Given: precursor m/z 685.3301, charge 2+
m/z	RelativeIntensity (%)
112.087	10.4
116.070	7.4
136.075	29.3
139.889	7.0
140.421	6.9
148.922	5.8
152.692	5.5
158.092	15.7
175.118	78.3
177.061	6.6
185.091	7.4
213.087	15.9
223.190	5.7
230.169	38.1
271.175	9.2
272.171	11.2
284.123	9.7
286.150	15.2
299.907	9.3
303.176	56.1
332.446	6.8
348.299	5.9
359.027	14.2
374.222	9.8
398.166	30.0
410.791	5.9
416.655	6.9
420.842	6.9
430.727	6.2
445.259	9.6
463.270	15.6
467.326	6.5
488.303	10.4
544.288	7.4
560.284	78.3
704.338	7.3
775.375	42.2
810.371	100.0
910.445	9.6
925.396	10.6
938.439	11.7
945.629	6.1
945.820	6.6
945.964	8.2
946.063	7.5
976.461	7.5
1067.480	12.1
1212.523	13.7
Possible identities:
* (tmt)-GSAN(deam)GSAYEQR: 99%
Elemental formula: C53[13C]4H89N16[15N]O22
Matched intensity: 66%
Cleavages seen: 8 of 10
Taxon: Chlamydomonas reinhardtii
Observed mass: 1368.646 Da
Residues whose order the peaks leave open: G1-S2, G5-S6
Ion assignments:
112.087,imm R-NH3
136.075,imm Y
158.092,y1-NH3
175.118,y1
230.169,tag ion
286.150,y2-NH3
303.176,y2
374.222,b2
445.259,b3
560.284,b4
704.338,b6
775.375,b7
810.371,y7
910.445,a8
925.396,y8
938.439,b8
1067.480,b9

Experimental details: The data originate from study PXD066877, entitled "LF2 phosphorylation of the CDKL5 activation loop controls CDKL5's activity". Source species: Chlamydomonas reinhardtii. Sample conditions: method: TMT 6-plex, Q Exactive Plus. Peptides were generated by digestion with trypsin. How were the ions fragmented? By HCD.